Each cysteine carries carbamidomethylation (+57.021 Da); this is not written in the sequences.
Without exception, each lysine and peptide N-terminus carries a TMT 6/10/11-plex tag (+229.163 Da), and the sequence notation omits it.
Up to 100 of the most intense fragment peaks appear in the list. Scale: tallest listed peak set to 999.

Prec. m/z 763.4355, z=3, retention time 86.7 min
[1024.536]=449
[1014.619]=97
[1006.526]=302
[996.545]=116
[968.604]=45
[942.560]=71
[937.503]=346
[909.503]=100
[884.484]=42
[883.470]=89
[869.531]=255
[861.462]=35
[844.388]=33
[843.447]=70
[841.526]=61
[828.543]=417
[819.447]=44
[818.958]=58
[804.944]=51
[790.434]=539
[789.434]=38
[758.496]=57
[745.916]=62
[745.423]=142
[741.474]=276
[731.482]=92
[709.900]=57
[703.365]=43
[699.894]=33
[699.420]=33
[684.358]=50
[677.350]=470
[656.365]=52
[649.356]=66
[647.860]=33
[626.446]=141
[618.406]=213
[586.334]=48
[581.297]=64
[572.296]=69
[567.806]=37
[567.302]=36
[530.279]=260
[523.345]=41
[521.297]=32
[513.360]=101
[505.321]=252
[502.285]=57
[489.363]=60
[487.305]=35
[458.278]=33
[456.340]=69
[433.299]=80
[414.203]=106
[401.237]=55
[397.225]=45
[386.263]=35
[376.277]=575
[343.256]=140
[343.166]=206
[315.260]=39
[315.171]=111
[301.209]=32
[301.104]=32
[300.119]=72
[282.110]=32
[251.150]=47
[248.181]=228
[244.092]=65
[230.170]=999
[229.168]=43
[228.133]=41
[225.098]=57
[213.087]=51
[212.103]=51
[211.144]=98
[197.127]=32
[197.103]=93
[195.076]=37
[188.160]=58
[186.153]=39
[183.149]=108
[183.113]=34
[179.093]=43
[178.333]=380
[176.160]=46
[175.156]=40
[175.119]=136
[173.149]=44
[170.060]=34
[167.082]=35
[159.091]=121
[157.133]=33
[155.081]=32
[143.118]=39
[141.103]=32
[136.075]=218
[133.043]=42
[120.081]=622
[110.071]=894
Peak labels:
376.277: y1 +K
505.321: y2 +E
618.406: y3 +I
828.543: y5 +PL
1014.619: y6 +W
401.237: b2 +GN
530.279: b3 +E
677.350: b4 +F
790.434: b5 +L
937.503: b6 +F
1024.536: b7 +S
581.297: b8^2 +H
1006.526: b7-H2O
572.296: b8-H2O^2
502.285: a3
649.356: a4
909.503: a6
996.545: a7
183.149: int PL-CO
197.103: int SH-CO
211.144: int PL
225.098: int SH
244.092: int NE
251.150: int HL
397.225: int LWP
110.071: H immonium
120.081: F immonium
159.091: W immonium
230.170: whole tag
Candidate sequences:
#1 GNEFLFSHLWPLIEK, 99%
Modifications: only the fixed ones; Mass error: +3.3 ppm; Protein: Isoamyl acetate-hydrolyzing esterase 1 homolog (IAH1, Q2TAA2); Precursor neutral mass: 2287.285 Da; Stretches of unproven order: G1-N2, P11-L12

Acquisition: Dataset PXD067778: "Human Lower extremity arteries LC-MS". Sample organism: Homo sapiens. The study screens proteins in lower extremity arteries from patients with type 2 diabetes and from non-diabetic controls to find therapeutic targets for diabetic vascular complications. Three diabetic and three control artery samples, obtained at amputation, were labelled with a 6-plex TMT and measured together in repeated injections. Recorded for this sample: material: lower extremity artery. Digestion protease: trypsin. Acquisition: HCD on TripleTOF 5600.